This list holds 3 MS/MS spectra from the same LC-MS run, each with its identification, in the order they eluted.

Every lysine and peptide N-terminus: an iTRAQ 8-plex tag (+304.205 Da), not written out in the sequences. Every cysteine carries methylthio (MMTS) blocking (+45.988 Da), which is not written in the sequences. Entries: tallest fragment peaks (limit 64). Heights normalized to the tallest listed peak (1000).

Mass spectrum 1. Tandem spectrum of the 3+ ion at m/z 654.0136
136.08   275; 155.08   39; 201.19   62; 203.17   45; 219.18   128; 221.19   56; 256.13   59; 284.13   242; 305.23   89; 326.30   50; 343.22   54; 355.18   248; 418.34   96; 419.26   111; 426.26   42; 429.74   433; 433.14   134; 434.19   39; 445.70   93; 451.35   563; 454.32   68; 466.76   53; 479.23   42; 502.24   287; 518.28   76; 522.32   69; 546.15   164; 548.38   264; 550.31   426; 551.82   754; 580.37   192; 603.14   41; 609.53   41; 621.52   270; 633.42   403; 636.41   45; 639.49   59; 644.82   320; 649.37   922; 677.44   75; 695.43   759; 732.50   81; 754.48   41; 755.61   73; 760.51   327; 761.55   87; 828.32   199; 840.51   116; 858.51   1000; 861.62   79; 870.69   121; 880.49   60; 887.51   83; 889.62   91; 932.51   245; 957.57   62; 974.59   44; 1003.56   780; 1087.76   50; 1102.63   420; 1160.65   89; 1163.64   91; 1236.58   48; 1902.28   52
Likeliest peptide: NMVPGEAVYN[Deamidated]EK - 99%
Calculated monoisotopic mass: 1959.0233 Da | Neutral mass: 1959.019 Da
Ions assigned:
136.08   275 immonium Y; 155.08   39 ?; 201.19   62 ?; 203.17   45 ?; 219.18   128 ?; 221.19   56 ?; 256.13   59 ?; 284.13   242 ?; 305.23   89 ?; 326.30   50 ?; 343.22   54 ?; 355.18   248 ?; 418.34   96 ?; 419.26   111 b1; 426.26   42 ?; 429.74   433 y4++; 433.14   134 ?; 434.19   39 ?; 445.70   93 ?; 451.35   563 y1; 454.32   68 ?; 466.76   53 b6++; 479.23   42 y5++; 502.24   287 b7++; 518.28   76 ?; 522.32   69 a2; 546.15   164 ?; 548.38   264 ?; 550.31   426 b2; 551.82   754 b8++; 580.37   192 y2; 603.14   41 ?; 609.53   41 ?; 621.52   270 a3; 633.42   403 b9++; 636.41   45 ?; 639.49   59 ?; 644.82   320 ?; 649.37   922 b3; 677.44   75 y3-H2O; 695.43   759 y3; 732.50   81 ?; 754.48   41 ?; 755.61   73 b11++; 760.51   327 ?; 761.55   87 ?; 828.32   199 ?; 840.51   116 y4-H2O; 858.51   1000 y4; 861.62   79 ?; 870.69   121 ?; 880.49   60 ?; 887.51   83 ?; 889.62   91 ?; 932.51   245 b6; 957.57   62 y5; 974.59   44 ?; 1003.56   780 b7; 1087.76   50 ?; 1102.63   420 b8; 1160.65   89 ?; 1163.64   91 ?; 1236.58   48 ?; 1902.28   52 ?

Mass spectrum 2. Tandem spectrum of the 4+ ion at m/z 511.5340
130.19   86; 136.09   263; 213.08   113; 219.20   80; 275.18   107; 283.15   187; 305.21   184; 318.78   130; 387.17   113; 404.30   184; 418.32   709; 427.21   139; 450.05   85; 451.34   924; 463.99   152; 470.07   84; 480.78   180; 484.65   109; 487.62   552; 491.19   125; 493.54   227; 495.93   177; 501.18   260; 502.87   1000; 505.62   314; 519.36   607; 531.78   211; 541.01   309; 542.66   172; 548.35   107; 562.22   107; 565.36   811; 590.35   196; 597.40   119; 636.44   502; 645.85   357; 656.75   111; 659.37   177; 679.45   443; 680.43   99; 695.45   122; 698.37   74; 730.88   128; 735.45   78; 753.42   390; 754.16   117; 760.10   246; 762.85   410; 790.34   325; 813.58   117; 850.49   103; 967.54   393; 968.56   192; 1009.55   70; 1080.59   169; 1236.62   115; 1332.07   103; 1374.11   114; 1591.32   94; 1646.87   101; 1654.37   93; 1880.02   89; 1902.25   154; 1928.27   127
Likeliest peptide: LTPDYDALDVANK - 99%
Calculated monoisotopic mass: 2042.1145 Da | Neutral mass: 2042.107 Da
Ions assigned:
130.19   86 ?; 136.09   263 immonium Y; 213.08   113 ?; 219.20   80 ?; 275.18   107 ?; 283.15   187 y2++; 305.21   184 ?; 318.78   130 y3++; 387.17   113 ?; 404.30   184 ?; 418.32   709 b1; 427.21   139 ?; 450.05   85 ?; 451.34   924 y1; 463.99   152 ?; 470.07   84 ?; 480.78   180 ?; 484.65   109 ?; 487.62   552 ?; 491.19   125 ?; 493.54   227 ?; 495.93   177 ?; 501.18   260 ?; 502.87   1000 ?; 505.62   314 b6++; 519.36   607 b2; 531.78   211 b7-H2O++; 541.01   309 b7++; 542.66   172 ?; 548.35   107 y2-NH3; 562.22   107 ?; 565.36   811 y2; 590.35   196 ?; 597.40   119 b8++; 636.44   502 y3; 645.85   357 b9-H2O++; 656.75   111 y9++; 659.37   177 ?; 679.45   443 ?; 680.43   99 ?; 695.45   122 b10-H2O++; 698.37   74 ?; 730.88   128 b11-H2O++; 735.45   78 y4; 753.42   390 ?; 754.16   117 y11-H2O++; 760.10   246 ?; 762.85   410 y11++; 790.34   325 ?; 813.58   117 y12++; 850.49   103 y5; 967.54   393 ?; 968.56   192 ?; 1009.55   70 b6; 1080.59   169 b7; 1236.62   115 ?; 1332.07   103 ?; 1374.11   114 ?; 1591.32   94 ?; 1646.87   101 ?; 1654.37   93 ?; 1880.02   89 ?; 1902.25   154 ?; 1928.27   127 ?

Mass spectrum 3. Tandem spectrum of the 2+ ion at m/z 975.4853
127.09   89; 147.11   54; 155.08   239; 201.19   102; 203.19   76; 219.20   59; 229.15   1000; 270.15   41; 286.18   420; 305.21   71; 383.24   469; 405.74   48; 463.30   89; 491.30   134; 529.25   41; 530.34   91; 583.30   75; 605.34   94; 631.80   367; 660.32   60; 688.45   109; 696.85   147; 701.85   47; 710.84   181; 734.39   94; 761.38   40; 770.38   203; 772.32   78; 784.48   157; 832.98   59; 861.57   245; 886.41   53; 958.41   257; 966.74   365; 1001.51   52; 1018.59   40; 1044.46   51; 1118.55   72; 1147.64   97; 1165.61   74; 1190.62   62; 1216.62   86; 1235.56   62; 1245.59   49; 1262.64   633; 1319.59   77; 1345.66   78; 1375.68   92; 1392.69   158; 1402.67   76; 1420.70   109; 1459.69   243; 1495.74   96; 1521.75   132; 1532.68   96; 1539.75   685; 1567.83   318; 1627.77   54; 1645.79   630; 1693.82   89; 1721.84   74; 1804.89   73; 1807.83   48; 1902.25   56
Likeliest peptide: WNEQREN[Deamidated]GTFPGPL - 99%
Calculated monoisotopic mass: 1948.9586 Da | Neutral mass: 1948.956 Da
Ions assigned:
127.09   89 ?; 147.11   54 ?; 155.08   239 ?; 201.19   102 ?; 203.19   76 ?; 219.20   59 ?; 229.15   1000 y2; 270.15   41 ?; 286.18   420 y3; 305.21   71 ?; 383.24   469 y4; 405.74   48 ?; 463.30   89 a1; 491.30   134 b1; 529.25   41 ?; 530.34   91 y5; 583.30   75 ?; 605.34   94 b2; 631.80   367 b7++; 660.32   60 b8++; 688.45   109 y7; 696.85   147 ?; 701.85   47 ?; 710.84   181 b9++; 734.39   94 b3; 761.38   40 ?; 770.38   203 ?; 772.32   78 ?; 784.48   157 b10++; 832.98   59 b11++; 861.57   245 b12++; 886.41   53 ?; 958.41   257 ?; 966.74   365 precursor-H2O++; 1001.51   52 b5-NH3; 1018.59   40 b5; 1044.46   51 ?; 1118.55   72 ?; 1147.64   97 b6; 1165.61   74 ?; 1190.62   62 ?; 1216.62   86 y11; 1235.56   62 ?; 1245.59   49 b7-NH3; 1262.64   633 b7; 1319.59   77 b8; 1345.66   78 y12; 1375.68   92 ?; 1392.69   158 a9; 1402.67   76 b9-H2O; 1420.70   109 b9; 1459.69   243 y13; 1495.74   96 ?; 1521.75   132 ?; 1532.68   96 ?; 1539.75   685 a10; 1567.83   318 b10; 1627.77   54 ?; 1645.79   630 ?; 1693.82   89 a12; 1721.84   74 b12; 1804.89   73 ?; 1807.83   48 ?; 1902.25   56 ?

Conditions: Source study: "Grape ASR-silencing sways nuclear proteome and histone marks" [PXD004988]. The material is from Vitis vinifera. Recorded for this sample: strain: 41B embryogenic cell line; material: nuclei of embryogenic suspension cells; medium: half-strength MS medium with glycerol, maltose and naphthoxyacetic acid; extract: NaCl fraction (nucleosolic proteins); itraq mix: wild type (4 channels) and VvMSA-RNAi (4 channels). Protein digestion was performed with trypsin. Instrument = LTQ Orbitrap Velos. Low-resolution MS/MS; allow 0.5 m/z on fragment masses.